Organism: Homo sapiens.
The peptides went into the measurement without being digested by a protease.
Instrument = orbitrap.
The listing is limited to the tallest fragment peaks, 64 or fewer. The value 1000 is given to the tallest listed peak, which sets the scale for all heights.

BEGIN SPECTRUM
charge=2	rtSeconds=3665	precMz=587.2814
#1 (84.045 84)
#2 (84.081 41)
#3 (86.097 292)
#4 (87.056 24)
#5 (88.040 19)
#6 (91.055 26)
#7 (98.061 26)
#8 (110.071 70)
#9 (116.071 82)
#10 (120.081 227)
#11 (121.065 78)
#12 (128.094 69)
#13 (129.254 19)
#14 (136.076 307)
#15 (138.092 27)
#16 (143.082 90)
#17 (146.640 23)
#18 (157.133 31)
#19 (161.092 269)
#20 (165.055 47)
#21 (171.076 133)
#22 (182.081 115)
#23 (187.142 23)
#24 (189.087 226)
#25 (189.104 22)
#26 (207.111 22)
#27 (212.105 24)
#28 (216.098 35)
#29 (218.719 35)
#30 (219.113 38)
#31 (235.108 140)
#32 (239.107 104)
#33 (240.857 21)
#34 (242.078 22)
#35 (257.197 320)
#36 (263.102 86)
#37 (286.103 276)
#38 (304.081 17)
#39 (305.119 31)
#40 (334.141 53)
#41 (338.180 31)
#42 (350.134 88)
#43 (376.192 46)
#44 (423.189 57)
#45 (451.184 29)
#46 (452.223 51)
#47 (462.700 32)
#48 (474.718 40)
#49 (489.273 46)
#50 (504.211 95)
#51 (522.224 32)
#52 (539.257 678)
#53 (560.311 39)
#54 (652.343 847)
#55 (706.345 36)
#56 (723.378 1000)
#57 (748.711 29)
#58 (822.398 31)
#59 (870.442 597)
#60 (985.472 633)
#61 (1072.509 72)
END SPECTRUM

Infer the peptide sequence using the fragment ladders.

The precursor is at m/z 587.2814, its charge is 2+, and its neutral mass is 1172.548 Da.

y ladder as read from the C-terminus, with water plus a proton (19.018) as the base:
y1 182.081: +163.063 = Y
y2 338.180: +156.099 = R
y3 452.223: +114.043 = N
y4 539.257: +87.034 = S
y5 652.343: +113.086 = L/I
y6 723.378: +71.035 = A
y7 870.442: +147.064 = F
y8 985.472: +115.030 = D
y9 1072.509: +87.037 = S
Subtract the last y ion from the whole peptide (MH+): 101.05 = T

b series from the N-terminal end, starting value H+ (1.007):
b2 189.087: +188.080 = tentatively G + M, or S + T, order unknown
b4 451.184: +262.097 = tentatively D + F, or M + M, order unknown
b5 522.224: +71.040 = A

Calculated mass 1172.546 Da; matched peptide TSDFALSNRY. The masses do not tell L from I, so that choice is not read from the ladders.

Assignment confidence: high, 99%
What each peak is: {"723.378": "y6+", "652.343": "y5+", "539.257": "y4+", "985.472": "y8+", "870.442": "y7+", "136.076": "immonium Y", "86.097": "immonium L/I", "286.103": "b3-H2O+", "161.092": "a2+", "120.081": "immonium F", "189.087": "b2+", "235.108": "internal-DF-CO", "171.076": "b2-H2O+", "182.081": "y1+", "504.211": "b5-H2O+", "350.134": "internal-SDF", "263.102": "internal-DF", "1072.509": "y9+", "423.189": "a4+", "334.141": "internal-DFA", "452.223": "y3+", "219.113": "internal-FA", "706.345": "y6-NH3+", "522.224": "b5+", "338.180": "y2+", "451.184": "b4+", "87.056": "immonium N", "88.040": "immonium D"}